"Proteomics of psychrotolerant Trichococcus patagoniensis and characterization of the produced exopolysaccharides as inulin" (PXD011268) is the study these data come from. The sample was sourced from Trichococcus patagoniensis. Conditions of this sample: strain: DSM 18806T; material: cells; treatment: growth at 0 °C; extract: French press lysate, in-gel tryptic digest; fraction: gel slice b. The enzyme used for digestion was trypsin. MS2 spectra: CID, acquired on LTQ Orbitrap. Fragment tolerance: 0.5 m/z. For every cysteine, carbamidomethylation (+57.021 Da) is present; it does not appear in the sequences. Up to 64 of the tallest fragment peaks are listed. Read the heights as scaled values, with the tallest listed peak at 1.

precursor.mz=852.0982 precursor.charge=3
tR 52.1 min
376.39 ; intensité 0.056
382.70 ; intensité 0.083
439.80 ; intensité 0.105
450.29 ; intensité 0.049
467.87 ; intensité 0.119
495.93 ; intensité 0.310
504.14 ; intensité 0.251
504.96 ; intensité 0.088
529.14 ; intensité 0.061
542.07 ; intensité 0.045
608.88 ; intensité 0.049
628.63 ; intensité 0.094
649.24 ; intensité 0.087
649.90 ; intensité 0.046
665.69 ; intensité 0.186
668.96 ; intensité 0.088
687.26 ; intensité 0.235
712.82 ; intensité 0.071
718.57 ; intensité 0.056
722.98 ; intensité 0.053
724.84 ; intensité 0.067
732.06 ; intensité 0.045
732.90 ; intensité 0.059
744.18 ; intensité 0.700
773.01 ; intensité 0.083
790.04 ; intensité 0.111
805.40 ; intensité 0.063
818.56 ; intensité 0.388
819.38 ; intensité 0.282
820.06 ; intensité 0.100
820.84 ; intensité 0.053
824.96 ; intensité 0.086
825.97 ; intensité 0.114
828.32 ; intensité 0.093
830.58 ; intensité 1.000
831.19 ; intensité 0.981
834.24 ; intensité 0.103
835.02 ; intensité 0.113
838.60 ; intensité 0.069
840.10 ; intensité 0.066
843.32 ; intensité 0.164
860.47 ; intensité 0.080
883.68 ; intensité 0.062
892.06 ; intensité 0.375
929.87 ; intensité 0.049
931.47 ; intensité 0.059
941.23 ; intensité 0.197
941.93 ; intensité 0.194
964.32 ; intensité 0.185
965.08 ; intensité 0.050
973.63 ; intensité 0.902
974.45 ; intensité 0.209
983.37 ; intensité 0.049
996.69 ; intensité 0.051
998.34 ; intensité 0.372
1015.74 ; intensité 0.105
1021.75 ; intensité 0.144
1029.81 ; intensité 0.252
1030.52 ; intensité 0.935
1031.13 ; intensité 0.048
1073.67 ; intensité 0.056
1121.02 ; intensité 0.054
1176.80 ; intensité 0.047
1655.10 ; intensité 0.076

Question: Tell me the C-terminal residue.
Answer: Residue: arginine (R).

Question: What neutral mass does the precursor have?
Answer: Using (m/z − 1.00728) × 3, the mass is 2553.273 Da.

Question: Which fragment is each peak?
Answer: 973.63 (y16²⁺ or b17²⁺), 744.18 (y19³⁺), 818.56 (y14²⁺), 892.06 (y15²⁺), 1029.81 (y17²⁺), 504.14 (y8²⁺), 687.26 (y17³⁺), 790.04 (y13²⁺), 439.80 (y7²⁺), 668.96 (y11²⁺), 860.47 (y7-H2O), 732.90 (y12²⁺), 1073.67 (b19²⁺)

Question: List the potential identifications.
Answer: (-17.03)-QVDGIIYM(+15.99)GNKITDELRAEFSR
Certainty: 99%

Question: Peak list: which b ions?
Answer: b19.